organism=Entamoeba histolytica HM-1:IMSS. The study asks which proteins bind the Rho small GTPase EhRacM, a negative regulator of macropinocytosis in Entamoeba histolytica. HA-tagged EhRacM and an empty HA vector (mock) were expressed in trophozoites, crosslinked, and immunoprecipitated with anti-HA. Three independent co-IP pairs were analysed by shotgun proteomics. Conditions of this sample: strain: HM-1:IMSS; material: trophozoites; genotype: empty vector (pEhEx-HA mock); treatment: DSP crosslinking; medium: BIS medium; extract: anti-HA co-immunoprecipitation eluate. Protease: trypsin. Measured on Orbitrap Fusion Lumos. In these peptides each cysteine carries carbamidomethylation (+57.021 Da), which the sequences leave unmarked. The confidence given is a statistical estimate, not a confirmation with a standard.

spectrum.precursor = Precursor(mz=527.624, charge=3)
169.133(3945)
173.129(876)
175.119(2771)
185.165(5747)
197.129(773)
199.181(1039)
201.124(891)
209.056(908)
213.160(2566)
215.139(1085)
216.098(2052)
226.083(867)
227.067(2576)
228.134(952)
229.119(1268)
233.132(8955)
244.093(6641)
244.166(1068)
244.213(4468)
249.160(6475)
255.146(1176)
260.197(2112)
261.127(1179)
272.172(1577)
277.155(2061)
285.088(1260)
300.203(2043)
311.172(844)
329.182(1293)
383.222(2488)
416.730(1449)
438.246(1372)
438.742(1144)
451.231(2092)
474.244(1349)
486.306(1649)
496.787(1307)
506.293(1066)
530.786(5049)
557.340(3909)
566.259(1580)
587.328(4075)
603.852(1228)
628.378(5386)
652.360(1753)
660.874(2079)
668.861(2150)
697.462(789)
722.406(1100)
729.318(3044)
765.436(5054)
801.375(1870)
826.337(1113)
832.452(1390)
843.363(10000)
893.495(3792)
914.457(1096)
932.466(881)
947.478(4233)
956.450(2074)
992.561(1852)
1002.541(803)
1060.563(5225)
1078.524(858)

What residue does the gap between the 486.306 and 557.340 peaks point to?
The distance between the peaks is 71.034, which fits the residue mass of alanine (A), 71.037.

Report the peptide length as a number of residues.
The peptide is 14 residues long.

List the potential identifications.
1) M[Oxidation]INTLVQHAATLPR [very high]

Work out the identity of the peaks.
233.132 [a2], 628.378 [y6], 765.436 [y7], 557.340 [y5], 893.495 [y8], 175.119 [y1], 383.222 [y7^2], 660.874 [y12^2], 992.561 [y9], 652.360 [y12-NH3^2], 486.306 [y4], 272.172 [y2], 438.246 [y8-H2O^2], 496.787 [y9^2], 329.182 [internal INT], 603.852 [y11^2], 261.127 [b2], 255.146 [y2-NH3], 438.742 [y8-NH3^2], 506.293 [parent-CH4SO^3], 311.172 [b3-CH4SO], 197.129 [b2-CH4SO]
Probably co-isolated: VLNYDFER, charge 2, m/z 528.26; its peaks: 213.160 [b2], 451.231 [y3], 566.259 [y4], 729.318 [y5], 843.363 [y6], 956.450 [y7]